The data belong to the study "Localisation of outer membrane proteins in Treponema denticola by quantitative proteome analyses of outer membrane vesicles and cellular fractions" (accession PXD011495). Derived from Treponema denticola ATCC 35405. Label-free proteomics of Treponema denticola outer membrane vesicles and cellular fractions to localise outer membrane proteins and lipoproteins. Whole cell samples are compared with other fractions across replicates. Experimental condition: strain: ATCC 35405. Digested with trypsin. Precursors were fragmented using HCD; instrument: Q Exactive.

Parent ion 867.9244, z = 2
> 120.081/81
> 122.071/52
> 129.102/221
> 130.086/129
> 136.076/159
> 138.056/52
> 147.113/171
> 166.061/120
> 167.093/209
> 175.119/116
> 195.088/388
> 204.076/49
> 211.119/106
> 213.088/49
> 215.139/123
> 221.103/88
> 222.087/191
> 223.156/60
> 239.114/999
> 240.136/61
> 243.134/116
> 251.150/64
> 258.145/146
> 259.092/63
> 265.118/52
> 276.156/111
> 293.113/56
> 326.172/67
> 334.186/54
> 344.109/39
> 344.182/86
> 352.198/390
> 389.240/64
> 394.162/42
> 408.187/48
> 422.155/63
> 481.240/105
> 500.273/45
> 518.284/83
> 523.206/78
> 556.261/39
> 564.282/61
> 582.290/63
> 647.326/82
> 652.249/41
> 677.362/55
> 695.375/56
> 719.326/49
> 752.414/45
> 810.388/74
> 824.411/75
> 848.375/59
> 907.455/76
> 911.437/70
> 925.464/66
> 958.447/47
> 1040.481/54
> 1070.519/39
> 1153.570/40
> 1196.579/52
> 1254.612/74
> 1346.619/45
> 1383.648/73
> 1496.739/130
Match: THLETLETYEEIEK [0.99]
Modifications: none
Calculated monoisotopic mass: 1733.8360 Da
Error: -1.0 ppm
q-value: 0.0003
Protein: FMN-binding domain-containing protein (TDE_2463, Q73JS1)
Protein's organism: Treponema denticola
Annotated peaks: 147.113 is y1+; 276.156 is y2+; 389.240 is y3+; 518.284 is y4+; 647.326 is y5+; 810.388 is y6+; 911.437 is y7+; 1040.481 is y8+; 1153.570 is y9+; 1254.612 is y10+; 1383.648 is y11+; 1496.739 is y12+; 239.114 is b2+; 352.198 is b3+; 481.240 is b4+; 582.290 is b5+; 695.375 is b6+; 824.411 is b7+; 925.464 is b8+; 1346.619 is b11+; 129.102 is y1-H2O+; 130.086 is y1-NH3+; 258.145 is y2-H2O+; 500.273 is y4-H2O+; 221.103 is b2-H2O+; 334.186 is b3-H2O+; 564.282 is b5-H2O+; 677.362 is b6-H2O+; 907.455 is b8-H2O+; 1070.519 is b9-H2O+; 211.119 is a2+; 215.139 is TL internal; 223.156 is HL-CO internal; 243.134 is LE internal; 251.150 is HL internal; 259.092 is EE internal; 265.118 is TY internal; 293.113 is YE internal; 326.172 is LET-H2O internal; 344.182 is LET internal; 394.162 is ETY internal; 422.155 is YEE internal; 523.206 is ETYE internal; 136.076 is Imm-Y